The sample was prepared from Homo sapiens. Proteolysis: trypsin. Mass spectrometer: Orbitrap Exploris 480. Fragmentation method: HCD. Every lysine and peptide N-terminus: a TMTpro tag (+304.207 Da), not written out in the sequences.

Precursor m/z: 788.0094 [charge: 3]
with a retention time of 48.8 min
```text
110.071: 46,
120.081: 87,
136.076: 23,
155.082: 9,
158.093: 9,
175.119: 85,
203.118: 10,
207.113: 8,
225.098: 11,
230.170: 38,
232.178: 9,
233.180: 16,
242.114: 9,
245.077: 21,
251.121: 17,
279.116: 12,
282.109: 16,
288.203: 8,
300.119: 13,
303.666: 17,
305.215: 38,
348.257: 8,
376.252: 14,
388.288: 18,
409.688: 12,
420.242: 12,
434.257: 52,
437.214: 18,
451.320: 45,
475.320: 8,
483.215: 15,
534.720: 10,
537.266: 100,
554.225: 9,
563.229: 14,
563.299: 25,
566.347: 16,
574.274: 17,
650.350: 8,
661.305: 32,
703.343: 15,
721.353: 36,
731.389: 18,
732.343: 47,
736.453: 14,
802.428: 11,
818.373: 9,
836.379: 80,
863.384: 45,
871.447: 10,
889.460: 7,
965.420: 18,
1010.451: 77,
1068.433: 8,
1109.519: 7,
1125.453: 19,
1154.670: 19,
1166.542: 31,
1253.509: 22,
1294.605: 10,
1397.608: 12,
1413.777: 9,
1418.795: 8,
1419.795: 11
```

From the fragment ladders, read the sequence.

Precursor at m/z 788.0094 and 3+, hence neutral mass 2361.006 Da.

y ladder as read from the C-terminus, with water plus a proton (19.018) as the base:
y1 175.119: +156.101 = R
y3 437.214: +262.095 = tentatively D + F, or M + M, order unknown
y4 574.274: +137.060 = H
y5 661.305: +87.031 = S
y6 732.343: +71.038 = A
y7 863.384: +131.041 = M
y8 1010.451: +147.067 = F
y9 1109.519: +99.068 = V
y10 1166.542: +57.023 = G
y? 1294.605: +128.063 = tentatively Q, or A + G, order unknown
y? 1397.608: +103.003 = C
Remaining mass between the last y ion and MH+: 964.41 = unidentified residues

The b ions, taken from the N-terminus, build up from a proton (1.007):
b1 434.257: +433.250 = E with the terminal +304.21
b2 537.266: +103.009 = C
b4 721.353: +184.087 = tentatively P + S, order unknown
b5 836.379: +115.026 = D
b6 965.420: +129.041 = E
b7 1068.433: +103.013 = C
b8 1125.453: +57.020 = G
b? 1253.509: +128.056 = tentatively Q, or A + G, order unknown

b 1125.453 plus y 1166.542 differs from the neutral mass plus two protons by 71.03 = A

Sequence with mass gaps: EC[184.087]DECGAGVFMASH[262.095]R.

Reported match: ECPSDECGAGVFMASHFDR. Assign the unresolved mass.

184.087 Da is PS, whose residues add up to 184.085.
262.095 Da is FD, whose residues add up to 262.095.
Peptide mass: 2361.015 Da (calculated).

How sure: very high
Annotation:
175.119,y1
437.214,y3
574.274,y4
661.305,y5
732.343,y6
863.384,y7
1010.451,y8
1109.519,y9
1166.542,y10
1294.605,y12
1397.608,y13
434.257,b1
537.266,b2
721.353,b4
836.379,b5
965.420,b6
1068.433,b7
1125.453,b8
1253.509,b10
158.093,y1-NH3
703.343,b4-H2O
818.373,b5-H2O
225.098,int. SH
245.077,int. DE
251.121,int. FM-CO
279.116,int. FM
282.109,int. PSD-H2O
300.119,int. PSD
110.071,imm. H
120.081,imm. F
305.215,tag ion